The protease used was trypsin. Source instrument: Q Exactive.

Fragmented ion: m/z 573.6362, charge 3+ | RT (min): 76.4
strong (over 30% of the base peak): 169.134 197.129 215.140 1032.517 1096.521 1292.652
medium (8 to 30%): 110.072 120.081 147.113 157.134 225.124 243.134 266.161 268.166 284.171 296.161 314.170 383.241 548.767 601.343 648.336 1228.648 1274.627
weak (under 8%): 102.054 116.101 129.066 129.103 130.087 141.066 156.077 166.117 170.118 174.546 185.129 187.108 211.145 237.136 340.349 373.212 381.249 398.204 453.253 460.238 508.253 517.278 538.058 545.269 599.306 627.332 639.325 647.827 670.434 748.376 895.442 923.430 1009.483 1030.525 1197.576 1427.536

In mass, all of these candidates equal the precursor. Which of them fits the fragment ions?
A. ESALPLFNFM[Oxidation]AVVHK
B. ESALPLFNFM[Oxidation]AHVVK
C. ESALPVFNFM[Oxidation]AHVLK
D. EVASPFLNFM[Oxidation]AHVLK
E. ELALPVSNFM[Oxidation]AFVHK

The answer is E. Matched b and y ion counts: 3 for A, 1 for B, 1 for C, 1 for D and 12 for E.

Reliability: high
Peak annotations: 102.054 -> a1; 110.072 -> Imm-H; 120.081 -> Imm-F; 129.103 -> y1-H2O; 130.087 -> y1-NH3; 147.113 -> y1; 157.134 -> int(LA-CO); 169.134 -> int(PV-CO); 185.129 -> int(LA); 187.108 -> int(VS); 197.129 -> int(PV); 211.145 -> int(LP); 215.140 -> a2; 225.124 -> b2-H2O; 237.136 -> int(VH); 243.134 -> b2; 266.161 -> y2-H2O; 284.171 -> y2; 296.161 -> b3-H2O; 314.170 -> b3; 381.249 -> int(ALPV); 383.241 -> y3; 398.204 -> int(PVSN); 545.269 -> int(PVSNF); 548.767 -> y9++; 601.343 -> y5; 748.376 -> y6; 895.442 -> y7; 1009.483 -> y8; 1032.517 -> y9-CH4SO; 1096.521 -> y9; 1228.648 -> y11-CH4SO; 1274.627 -> y11-H2O; 1292.652 -> y11